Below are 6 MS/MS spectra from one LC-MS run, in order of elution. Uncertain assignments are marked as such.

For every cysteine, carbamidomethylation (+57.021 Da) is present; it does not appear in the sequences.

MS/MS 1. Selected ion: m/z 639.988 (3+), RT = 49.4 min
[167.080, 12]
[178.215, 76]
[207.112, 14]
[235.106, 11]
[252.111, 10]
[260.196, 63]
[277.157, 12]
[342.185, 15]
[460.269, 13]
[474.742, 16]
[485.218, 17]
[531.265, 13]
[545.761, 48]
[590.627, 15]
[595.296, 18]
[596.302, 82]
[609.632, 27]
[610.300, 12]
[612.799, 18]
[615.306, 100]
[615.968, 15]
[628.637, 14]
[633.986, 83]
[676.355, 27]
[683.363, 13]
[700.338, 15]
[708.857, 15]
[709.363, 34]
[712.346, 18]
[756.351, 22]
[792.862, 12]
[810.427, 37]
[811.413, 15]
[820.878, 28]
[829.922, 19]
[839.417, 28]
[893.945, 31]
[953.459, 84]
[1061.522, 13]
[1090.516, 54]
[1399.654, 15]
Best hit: QMK(+114.04)NIVHNYSEAEIK
Probability: 0.99
Molecular formula: C82H132N24O27S
Calculated monoisotopic mass: 1916.9414 Da
From protein: Epsin-1 (EPN1, Q9Y6I3)
Peaks accounted for:
m/z 260.196: y2 +IK
m/z 460.269: y4 +AE
m/z 676.355: y6 +SE
m/z 839.417: y7 +Y
m/z 953.459: y8 +N
m/z 1090.516: y9 +H
m/z 545.761: y9^2
m/z 595.296: y10^2 +V
m/z 708.857: y12^2 +NI
m/z 829.922: y13^2 +K(+114.04)
m/z 700.338: y12-NH3^2
m/z 485.218: b3-NH3
m/z 712.346: b5-NH3
m/z 810.427: b6-H2O
m/z 811.413: b6-NH3
m/z 474.742: b7-NH3^2
m/z 1061.522: b8-H2O
m/z 531.265: b8-H2O^2
m/z 612.799: b9-H2O^2
m/z 756.351: b12-H2O^2
m/z 820.878: b13-H2O^2
m/z 633.986: prec-H2O^3
m/z 252.111: int(HN)

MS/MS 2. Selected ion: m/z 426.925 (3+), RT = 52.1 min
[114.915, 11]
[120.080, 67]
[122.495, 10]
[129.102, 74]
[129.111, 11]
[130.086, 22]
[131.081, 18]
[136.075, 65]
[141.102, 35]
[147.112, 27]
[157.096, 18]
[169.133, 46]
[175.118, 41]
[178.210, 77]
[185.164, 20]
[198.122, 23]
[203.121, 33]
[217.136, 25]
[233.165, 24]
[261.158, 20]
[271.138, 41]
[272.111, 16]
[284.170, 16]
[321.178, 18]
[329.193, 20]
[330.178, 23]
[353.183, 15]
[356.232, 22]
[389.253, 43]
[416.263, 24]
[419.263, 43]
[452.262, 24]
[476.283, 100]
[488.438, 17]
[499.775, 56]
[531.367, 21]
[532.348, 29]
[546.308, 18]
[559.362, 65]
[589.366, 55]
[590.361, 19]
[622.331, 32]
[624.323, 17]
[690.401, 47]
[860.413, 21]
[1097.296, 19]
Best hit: KLFIGMISK(+114.04)K
Probability: 0.95
Molecular formula: C59H103N15O14S
Calculated monoisotopic mass: 1277.7530 Da
From protein: CUGBP Elav-like family member 1 (CELF1, Q92879)
Peaks accounted for:
m/z 147.112: y1 +K
m/z 476.283: y3 +SK(+114.04)
m/z 589.366: y4 +I
m/z 389.253: b3 +KLF
m/z 559.362: b5 +IG
m/z 690.401: b6 +M
m/z 129.102: y1-H2O
m/z 130.086: y1-NH3
m/z 531.367: a5
m/z 120.080: immonium F

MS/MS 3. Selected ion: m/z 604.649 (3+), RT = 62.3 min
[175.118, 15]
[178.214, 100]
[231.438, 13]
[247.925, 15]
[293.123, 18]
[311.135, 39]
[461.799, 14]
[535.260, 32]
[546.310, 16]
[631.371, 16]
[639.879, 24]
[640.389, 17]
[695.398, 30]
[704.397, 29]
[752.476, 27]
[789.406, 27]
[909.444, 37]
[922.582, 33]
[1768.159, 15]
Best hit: EGSMENEIAVLHK(+114.04)IK
Probability: 0.70
Other contenders: EGSMENEIAVLHKIK(+114.04) (0.20)
From protein: Calcium/calmodulin-dependent protein kinase type 1 (CAMK1, Q14012)
Peaks accounted for, assuming the first:
m/z 752.476: y5
m/z 922.582: y7 +AV
m/z 461.799: y7^2
m/z 639.879: y10^2 +NEI
m/z 704.397: y11^2 +E
m/z 631.371: y10-NH3^2
m/z 695.398: y11-H2O^2

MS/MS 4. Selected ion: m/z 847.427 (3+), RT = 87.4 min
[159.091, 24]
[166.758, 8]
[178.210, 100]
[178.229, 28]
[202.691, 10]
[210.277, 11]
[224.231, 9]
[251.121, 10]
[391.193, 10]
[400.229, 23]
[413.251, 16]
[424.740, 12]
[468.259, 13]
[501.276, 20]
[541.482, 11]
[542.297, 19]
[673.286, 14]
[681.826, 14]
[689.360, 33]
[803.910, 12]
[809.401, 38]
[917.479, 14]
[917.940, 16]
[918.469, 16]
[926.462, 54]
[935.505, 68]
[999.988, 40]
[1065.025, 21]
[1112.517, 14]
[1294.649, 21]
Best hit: K(+114.04)GLEFPMTDLDMLSPIHTPQR
Probability: 0.90
Molecular formula: C111H178N30O34S2
Calculated monoisotopic mass: 2539.2563 Da
From protein: Target of Myb1 membrane trafficking protein (TOM1, O60784)
Peaks accounted for:
m/z 400.229: y3 +PQR
m/z 501.276: y4 +T
m/z 424.740: y7^2 +PIH
m/z 935.505: y8 +S
m/z 468.259: y8^2
m/z 1294.649: y11 +DML
m/z 926.462: y16^2
m/z 999.988: y17^2 +F
m/z 413.251: b3 +K(+114.04)GL
m/z 542.297: b4 +E
m/z 689.360: b5 +F
m/z 917.479: y8-H2O
m/z 918.469: y8-NH3
m/z 803.910: y14-NH3^2
m/z 917.940: y16-NH3^2
m/z 673.286: int(PMTDLD)

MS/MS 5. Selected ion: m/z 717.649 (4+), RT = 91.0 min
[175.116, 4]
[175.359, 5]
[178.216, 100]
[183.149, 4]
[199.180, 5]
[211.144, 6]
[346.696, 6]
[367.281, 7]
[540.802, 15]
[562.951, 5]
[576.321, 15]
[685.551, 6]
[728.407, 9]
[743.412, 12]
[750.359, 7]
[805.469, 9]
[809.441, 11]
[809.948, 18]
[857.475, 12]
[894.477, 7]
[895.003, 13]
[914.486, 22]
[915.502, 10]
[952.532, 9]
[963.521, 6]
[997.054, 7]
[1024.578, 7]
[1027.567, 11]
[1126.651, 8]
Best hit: RVHLEGIFQAVYTAGVVLPKPVGTCR
Probability: 0.90
Molecular formula: C130H211N37O34S
Calculated monoisotopic mass: 2866.5640 Da
From protein: Glycylpeptide N-tetradecanoyltransferase 1 (NMT1, P30419)
Peaks accounted for:
m/z 175.116: y1 +R
m/z 914.486: y8
m/z 1027.567: y9 +L
m/z 1126.651: y10 +V
m/z 809.441: y15^2
m/z 346.696: b6^2
m/z 805.469: b7 +I
m/z 952.532: b8 +F
m/z 540.802: b9^2 +Q
m/z 576.321: b10^2 +A
m/z 809.948: y15^2 isotope

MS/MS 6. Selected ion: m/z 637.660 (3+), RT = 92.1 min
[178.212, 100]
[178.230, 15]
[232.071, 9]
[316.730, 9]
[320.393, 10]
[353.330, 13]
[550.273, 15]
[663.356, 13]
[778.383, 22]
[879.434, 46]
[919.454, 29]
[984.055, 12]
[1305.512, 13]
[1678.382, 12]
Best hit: K(+114.04)VSVEDFLTDLNNFR
Probability: 0.90
Molecular formula: C84H131N23O28
Calculated monoisotopic mass: 1909.9534 Da
From protein: Protein diaphanous homolog 3 (DIAPH3, Q9NSV4)
Peaks accounted for:
m/z 550.273: y4
m/z 663.356: y5 +L
m/z 778.383: y6 +D
m/z 879.434: y7 +T
m/z 919.454: b7

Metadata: Sample source (organism): Homo sapiens. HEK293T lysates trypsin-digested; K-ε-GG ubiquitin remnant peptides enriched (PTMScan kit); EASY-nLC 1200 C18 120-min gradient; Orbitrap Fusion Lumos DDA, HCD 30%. Sample conditions: strain: HEK293T; material: cells; genotype: mysterin RING finger mutant (H4014N) overexpression; extract: K-ε-GG ubiquitin remnant peptide enrichment. Digestion protease: trypsin. Which instrument and fragmentation? Orbitrap Fusion Lumos and HCD.